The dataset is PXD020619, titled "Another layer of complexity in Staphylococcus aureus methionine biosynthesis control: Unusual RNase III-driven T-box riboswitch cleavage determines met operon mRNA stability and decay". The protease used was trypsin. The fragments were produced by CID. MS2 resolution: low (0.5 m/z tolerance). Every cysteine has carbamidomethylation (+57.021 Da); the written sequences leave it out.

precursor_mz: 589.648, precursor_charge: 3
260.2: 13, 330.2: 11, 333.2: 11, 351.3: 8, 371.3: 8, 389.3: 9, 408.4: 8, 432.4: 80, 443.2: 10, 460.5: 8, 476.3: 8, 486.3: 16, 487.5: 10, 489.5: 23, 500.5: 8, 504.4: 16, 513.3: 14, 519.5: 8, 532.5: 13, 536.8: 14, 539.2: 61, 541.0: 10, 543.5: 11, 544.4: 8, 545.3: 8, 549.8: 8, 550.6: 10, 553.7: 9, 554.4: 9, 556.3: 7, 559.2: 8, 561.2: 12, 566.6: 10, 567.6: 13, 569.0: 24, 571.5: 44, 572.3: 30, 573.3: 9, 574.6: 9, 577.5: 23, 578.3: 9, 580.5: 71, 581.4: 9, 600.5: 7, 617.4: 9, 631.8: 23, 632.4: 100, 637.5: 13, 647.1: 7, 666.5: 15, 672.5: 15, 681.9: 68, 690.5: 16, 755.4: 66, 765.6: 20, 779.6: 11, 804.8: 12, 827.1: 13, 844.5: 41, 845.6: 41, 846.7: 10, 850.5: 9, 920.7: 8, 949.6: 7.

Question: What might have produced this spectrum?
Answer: GTVFVSVVDPGVGSDR(+10.01)R(+10.01)
Confidence: near certain

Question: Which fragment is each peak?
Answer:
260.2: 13 unassigned, 330.2: 11 unassigned, 333.2: 11 y2-H2O, 351.3: 8 y2, 371.3: 8 unassigned, 389.3: 9 unassigned, 408.4: 8 unassigned, 432.4: 80 y8++, 443.2: 10 unassigned, 460.5: 8 unassigned, 476.3: 8 unassigned, 486.3: 16 b5-H2O, 487.5: 10 unassigned, 489.5: 23 unassigned, 500.5: 8 unassigned, 504.4: 16 b5, 513.3: 14 unassigned, 519.5: 8 unassigned, 532.5: 13 unassigned, 536.8: 14 unassigned, 539.2: 61 y10++, 541.0: 10 unassigned, 543.5: 11 unassigned, 544.4: 8 unassigned, 545.3: 8 unassigned, 549.8: 8 unassigned, 550.6: 10 unassigned, 553.7: 9 unassigned, 554.4: 9 unassigned, 556.3: 7 unassigned, 559.2: 8 unassigned, 561.2: 12 unassigned, 566.6: 10 unassigned, 567.6: 13 unassigned, 569.0: 24 unassigned, 571.5: 44 unassigned, 572.3: 30 unassigned, 573.3: 9 unassigned, 574.6: 9 unassigned, 577.5: 23 unassigned, 578.3: 9 unassigned, 580.5: 71 unassigned, 581.4: 9 unassigned, 600.5: 7 unassigned, 617.4: 9 unassigned, 631.8: 23 unassigned, 632.4: 100 y12++, 637.5: 13 unassigned, 647.1: 7 unassigned, 666.5: 15 unassigned, 672.5: 15 unassigned, 681.9: 68 y13++, 690.5: 16 b7, 755.4: 66 y14++, 765.6: 20 unassigned, 779.6: 11 unassigned, 804.8: 12 y15++, 827.1: 13 unassigned, 844.5: 41 unassigned, 845.6: 41 unassigned, 846.7: 10 unassigned, 850.5: 9 unassigned, 920.7: 8 unassigned, 949.6: 7 unassigned.

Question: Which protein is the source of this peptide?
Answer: Uncharacterized protein (NWMN_2584, A0A0H3KAS3), residues 63 to 79.

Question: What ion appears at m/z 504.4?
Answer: The peak at m/z 504.4 is assigned to b5, which represents the first 5 residues (GTVFV), charge 1+.